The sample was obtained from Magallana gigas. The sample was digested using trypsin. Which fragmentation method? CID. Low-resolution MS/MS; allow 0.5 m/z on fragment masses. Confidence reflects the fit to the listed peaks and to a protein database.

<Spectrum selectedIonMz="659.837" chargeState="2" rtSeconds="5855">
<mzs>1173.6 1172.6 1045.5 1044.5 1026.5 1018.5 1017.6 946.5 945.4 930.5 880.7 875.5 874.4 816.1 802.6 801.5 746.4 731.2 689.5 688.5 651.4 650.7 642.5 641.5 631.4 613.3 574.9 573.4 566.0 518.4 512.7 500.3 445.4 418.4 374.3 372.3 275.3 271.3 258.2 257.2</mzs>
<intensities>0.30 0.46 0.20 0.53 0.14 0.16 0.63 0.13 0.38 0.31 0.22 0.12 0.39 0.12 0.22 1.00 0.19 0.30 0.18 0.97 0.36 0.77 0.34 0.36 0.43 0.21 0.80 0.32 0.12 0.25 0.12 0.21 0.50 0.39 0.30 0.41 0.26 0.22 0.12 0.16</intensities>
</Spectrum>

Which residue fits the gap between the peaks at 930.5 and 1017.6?
The distance between the peaks is 87.1, which fits the residue mass of serine (S), 87.0.

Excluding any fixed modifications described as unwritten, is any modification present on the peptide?
No modification to report.

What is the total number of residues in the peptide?
The peptide has 12 residues.

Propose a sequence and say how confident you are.
GLMSELDQAVQK (almost certain)

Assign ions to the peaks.
275.3 = y2, 374.3 = y3, 445.4 = y4, 573.4 = y5, 688.5 = y6, 801.5 = y7, 930.5 = y8, 1017.6 = y9, 574.9 = y10^2, 518.4 = b5, 631.4 = b6, 746.4 = b7, 874.4 = b8, 945.4 = b9, 1044.5 = b10, 1172.6 = b11, 257.2 = y2-H2O, 566.0 = y10-H2O^2, 500.3 = b5-H2O, 613.3 = b6-H2O, 1026.5 = b10-H2O, 650.7 = precursor-H2O^2, 689.5 = y6+i, 802.6 = y7+i, 875.5 = b8+i, 946.5 = b9+i, 1018.5 = y9+i, 1045.5 = b10+i, 1173.6 = b11+i

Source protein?
Enoyl-CoA hydratase, mitochondrial (A0A8W8ICD2), residues 70 to 81.

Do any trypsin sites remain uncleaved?
None.

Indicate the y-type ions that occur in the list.
y2, y3, y4, y5, y6, y7, y8, y9 and y10.

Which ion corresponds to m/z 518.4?
m/z 518.4 corresponds to b5, i.e. the first 5 residues (GLMSE), charge 1+.